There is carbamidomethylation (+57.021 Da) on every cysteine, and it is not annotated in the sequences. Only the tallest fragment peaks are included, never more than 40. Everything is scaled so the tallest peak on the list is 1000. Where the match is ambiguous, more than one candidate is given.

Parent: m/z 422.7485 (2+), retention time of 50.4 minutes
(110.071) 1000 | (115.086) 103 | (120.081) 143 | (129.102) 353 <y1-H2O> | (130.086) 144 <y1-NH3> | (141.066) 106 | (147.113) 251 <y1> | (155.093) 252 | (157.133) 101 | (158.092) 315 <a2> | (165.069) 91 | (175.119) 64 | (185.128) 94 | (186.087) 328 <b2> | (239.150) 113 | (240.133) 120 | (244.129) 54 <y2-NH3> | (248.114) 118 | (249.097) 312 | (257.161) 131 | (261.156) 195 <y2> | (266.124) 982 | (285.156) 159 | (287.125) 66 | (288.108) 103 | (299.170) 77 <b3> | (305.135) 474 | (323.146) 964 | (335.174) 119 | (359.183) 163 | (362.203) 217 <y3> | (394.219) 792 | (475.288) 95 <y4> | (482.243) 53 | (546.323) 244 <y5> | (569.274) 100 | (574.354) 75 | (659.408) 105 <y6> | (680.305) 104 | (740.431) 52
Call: NAIAITNK, 99%
Mods: none
Elemental formula: C36H65N11O12
Precursor mass error: +1.2 ppm
Matched intensity: 25%
From protein: Stromal membrane-associated protein 1 (Smap1, Q91VZ6)
Species: Mus musculus

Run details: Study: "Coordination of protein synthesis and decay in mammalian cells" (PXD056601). The biological source of the sample is Mus musculus. The proteins had been digested by trypsin. MS instrument: Orbitrap Exploris 480 | fragmentation: HCD.